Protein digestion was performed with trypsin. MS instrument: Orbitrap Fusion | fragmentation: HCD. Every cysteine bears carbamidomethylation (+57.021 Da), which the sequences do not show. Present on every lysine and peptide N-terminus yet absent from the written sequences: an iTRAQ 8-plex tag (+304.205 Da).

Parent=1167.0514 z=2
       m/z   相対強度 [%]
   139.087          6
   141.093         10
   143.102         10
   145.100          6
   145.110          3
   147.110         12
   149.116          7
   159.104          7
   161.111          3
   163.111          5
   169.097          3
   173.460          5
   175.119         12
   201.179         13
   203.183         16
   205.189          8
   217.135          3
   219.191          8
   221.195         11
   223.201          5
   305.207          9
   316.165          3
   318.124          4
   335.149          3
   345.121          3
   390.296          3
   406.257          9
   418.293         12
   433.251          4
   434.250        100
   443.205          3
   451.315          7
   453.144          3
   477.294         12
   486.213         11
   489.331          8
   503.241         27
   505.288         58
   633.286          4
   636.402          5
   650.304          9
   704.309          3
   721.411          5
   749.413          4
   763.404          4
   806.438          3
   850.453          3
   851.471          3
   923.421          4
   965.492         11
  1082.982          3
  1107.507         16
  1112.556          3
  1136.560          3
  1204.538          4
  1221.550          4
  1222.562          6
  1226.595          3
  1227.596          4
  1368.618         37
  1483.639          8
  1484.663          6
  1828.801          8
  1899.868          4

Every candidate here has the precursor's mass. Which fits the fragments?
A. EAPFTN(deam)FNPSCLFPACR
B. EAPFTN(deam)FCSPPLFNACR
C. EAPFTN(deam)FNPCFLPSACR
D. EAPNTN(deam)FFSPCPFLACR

A.

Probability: 99%
Explained peaks:
169.097	internal-AP
175.119	y1
316.165	internal-APF
318.124	y2-NH3
335.149	y2
345.121	internal-PSC
406.257	a1
434.250	b1
477.294	a2
486.213	y4-NH3
503.241	y4
505.288	b2
633.286	y5-NH3
650.304	y5
749.413	b4
763.404	y6
850.453	b5
923.421	y7
965.492	b6
1107.507	y9
1112.556	b7
1204.538	y10-NH3
1221.550	y10
1222.562	y10 isotope
1226.595	b8
1227.596	b8 isotope
1368.618	y11
1483.639	y12
1828.801	y15
1899.868	y16